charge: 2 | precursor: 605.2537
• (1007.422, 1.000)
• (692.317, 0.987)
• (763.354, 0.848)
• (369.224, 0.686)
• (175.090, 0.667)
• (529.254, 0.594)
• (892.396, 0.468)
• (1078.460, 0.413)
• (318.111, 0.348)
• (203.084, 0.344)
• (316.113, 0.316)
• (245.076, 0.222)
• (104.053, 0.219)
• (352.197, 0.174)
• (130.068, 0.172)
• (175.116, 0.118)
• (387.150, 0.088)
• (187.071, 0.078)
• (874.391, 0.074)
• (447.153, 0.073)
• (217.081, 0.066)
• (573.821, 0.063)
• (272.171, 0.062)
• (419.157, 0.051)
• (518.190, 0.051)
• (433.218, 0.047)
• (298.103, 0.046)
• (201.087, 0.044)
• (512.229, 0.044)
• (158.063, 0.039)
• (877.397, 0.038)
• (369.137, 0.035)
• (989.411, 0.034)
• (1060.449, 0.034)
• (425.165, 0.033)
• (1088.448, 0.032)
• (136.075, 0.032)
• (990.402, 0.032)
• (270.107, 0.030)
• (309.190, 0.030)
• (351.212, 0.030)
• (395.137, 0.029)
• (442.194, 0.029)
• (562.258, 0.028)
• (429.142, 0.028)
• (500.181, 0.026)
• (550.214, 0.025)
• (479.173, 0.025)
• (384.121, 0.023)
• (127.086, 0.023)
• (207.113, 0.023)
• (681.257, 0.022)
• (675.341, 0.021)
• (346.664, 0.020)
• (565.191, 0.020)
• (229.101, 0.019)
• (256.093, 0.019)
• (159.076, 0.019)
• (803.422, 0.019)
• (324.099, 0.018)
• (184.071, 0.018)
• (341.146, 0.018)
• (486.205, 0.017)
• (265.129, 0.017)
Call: MADEAYC[Carbamidomethyl]PPR
Certainty: 0.99
Modifications: carbamidomethylation on C7
Error: -2.1 ppm
Precursor neutral mass: 1208.493 Da
Assigned peaks: 104.053 (Imm-M) | 136.075 (Imm-Y) | 159.076 (int(AD-CO)) | 175.090 (a2) | 175.116 (y1) | 187.071 (int(AD)) | 201.087 (int(EA)) | 203.084 (b2) | 217.081 (int(DE-CO)) | 245.076 (int(DE)) | 272.171 (y2) | 298.103 (int(ADE-H2O)) | 316.113 (int(ADE)) | 318.111 (b3) | 324.099 (int(YC[Carbamidomethyl])) | 346.664 (y5++) | 351.212 (y3-H2O) | 352.197 (y3-NH3) | 369.224 (y3) | 387.150 (int(ADEA)) | 395.137 (int(AYC[Carbamidomethyl])) | 419.157 (a4) | 429.142 (b4-H2O) | 447.153 (b4) | 479.173 (int(DEAY)) | 500.181 (b5-H2O) | 512.229 (y4-NH3) | 518.190 (b5) | 529.254 (y4) | 681.257 (b6) | 692.317 (y5) | 763.354 (y6) | 874.391 (y7-H2O) | 892.396 (y7) | 989.411 (y8-H2O) | 990.402 (y8-NH3) | 1007.422 (y8) | 1060.449 (y9-H2O) | 1078.460 (y9)

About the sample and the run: Sample conditions: run type: standard. Method used for fragmentation: HCD. Material: synthetic peptides.